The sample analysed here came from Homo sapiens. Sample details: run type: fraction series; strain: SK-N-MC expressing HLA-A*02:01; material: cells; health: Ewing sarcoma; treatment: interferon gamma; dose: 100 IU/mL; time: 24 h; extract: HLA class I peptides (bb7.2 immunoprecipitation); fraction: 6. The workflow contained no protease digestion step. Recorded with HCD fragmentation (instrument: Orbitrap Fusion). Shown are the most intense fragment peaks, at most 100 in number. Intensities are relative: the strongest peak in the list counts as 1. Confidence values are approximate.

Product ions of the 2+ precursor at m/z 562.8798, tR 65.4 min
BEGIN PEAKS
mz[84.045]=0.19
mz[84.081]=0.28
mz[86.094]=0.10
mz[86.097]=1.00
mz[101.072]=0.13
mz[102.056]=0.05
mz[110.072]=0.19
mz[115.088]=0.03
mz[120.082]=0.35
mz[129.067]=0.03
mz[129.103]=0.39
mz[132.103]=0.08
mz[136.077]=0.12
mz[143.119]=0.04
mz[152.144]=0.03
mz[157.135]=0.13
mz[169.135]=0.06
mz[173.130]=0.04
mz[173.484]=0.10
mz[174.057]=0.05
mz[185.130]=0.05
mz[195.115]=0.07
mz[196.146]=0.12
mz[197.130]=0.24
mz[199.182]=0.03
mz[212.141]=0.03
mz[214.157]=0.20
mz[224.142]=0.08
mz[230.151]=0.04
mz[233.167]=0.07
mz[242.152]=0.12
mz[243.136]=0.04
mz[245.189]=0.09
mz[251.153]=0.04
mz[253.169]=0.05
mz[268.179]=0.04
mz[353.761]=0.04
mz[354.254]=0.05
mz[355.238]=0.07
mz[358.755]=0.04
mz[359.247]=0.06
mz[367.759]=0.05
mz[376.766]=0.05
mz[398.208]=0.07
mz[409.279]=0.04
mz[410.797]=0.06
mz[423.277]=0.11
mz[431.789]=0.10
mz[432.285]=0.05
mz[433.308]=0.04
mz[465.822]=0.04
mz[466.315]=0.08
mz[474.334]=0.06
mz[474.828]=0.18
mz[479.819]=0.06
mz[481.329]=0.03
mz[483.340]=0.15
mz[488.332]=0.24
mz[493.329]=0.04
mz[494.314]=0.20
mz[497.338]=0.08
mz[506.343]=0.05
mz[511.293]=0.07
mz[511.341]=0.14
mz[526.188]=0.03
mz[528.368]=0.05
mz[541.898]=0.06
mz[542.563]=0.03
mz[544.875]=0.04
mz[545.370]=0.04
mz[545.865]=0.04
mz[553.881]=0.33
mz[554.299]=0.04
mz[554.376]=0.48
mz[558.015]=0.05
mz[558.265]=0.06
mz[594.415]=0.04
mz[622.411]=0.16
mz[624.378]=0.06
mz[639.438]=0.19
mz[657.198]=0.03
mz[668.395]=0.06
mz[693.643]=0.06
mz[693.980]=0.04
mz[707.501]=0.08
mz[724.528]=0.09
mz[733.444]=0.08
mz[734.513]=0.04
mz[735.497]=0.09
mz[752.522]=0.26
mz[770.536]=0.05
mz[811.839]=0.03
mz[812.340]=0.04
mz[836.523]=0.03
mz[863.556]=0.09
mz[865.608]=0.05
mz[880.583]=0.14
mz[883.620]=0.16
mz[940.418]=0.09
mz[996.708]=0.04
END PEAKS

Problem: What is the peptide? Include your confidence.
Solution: QLLRKIQLL
Confidence in the match: very strong

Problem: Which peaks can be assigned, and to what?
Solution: y1 at 132.103, y2 at 245.189, y6 at 770.536, y7 at 883.620, y8 at 996.708, b2 at 242.152, b3 at 355.238, b4 at 511.341, b5 at 639.438, b6 at 752.522, b6 2+ at 376.766, b7 at 880.583, b8 2+ at 497.338, b2-H2O at 224.142, b4-H2O at 493.329, b4-NH3 at 494.314, b5-NH3 at 622.411, b6-H2O at 734.513, b6-NH3 at 735.497, b6-H2O 2+ at 367.759, b7-NH3 at 863.556, b7-H2O 2+ at 431.789, b7-NH3 2+ at 432.285, b8-H2O 2+ at 488.332, a1 at 101.072, a2 at 214.157, a6 at 724.528, precursor-H2O 2+ at 553.881, precursor-NH3 2+ at 554.376, imm Q-NH3 at 84.045, imm K-NH3 at 84.081, imm L/I at 86.097